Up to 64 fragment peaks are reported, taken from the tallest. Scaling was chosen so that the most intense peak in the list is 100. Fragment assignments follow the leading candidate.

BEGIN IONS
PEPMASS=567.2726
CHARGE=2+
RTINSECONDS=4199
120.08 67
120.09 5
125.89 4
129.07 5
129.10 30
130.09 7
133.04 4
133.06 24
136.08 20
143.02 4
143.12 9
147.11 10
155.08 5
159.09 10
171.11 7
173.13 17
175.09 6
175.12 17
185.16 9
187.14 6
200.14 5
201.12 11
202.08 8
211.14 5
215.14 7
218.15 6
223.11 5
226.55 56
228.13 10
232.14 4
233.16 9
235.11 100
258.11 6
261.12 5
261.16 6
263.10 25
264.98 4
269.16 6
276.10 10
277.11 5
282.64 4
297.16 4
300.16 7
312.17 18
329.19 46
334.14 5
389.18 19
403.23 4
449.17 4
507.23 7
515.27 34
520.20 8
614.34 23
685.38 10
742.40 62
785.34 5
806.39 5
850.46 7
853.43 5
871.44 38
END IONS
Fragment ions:
175.12 → y1
232.14 → y2
329.19 → y3
515.27 → y4
614.34 → y5
685.38 → y6
742.40 → y7
871.44 → y8
263.10 → b2
449.17 → b4
520.20 → b5
312.17 → y3-NH3
853.43 → y8-H2O
235.11 → a2
129.07 → GA internal
143.12 → AV-CO internal
155.08 → PG internal
171.11 → AV internal
228.13 → GAV internal
258.11 → EGA internal
334.14 → FEG internal
120.08 → imm(F)
159.09 → imm(W)
Leading candidate: DFEGAVWPGR
Match confidence: secure
PTMs: none; Formula: C52H72N14O15; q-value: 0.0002; Observed mass: 1132.531 Da; Order taken from the database: D1-F2

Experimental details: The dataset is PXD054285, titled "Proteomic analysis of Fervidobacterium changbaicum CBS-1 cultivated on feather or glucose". The sample was obtained from Fervidobacterium changbaicum. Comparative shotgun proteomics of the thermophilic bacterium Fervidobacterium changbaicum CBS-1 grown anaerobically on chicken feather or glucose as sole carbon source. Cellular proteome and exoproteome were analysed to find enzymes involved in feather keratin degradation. Sample details: strain: CBS-1; genome: CP026721. Enzyme: trypsin. Acquisition was done on Orbitrap Exploris 480.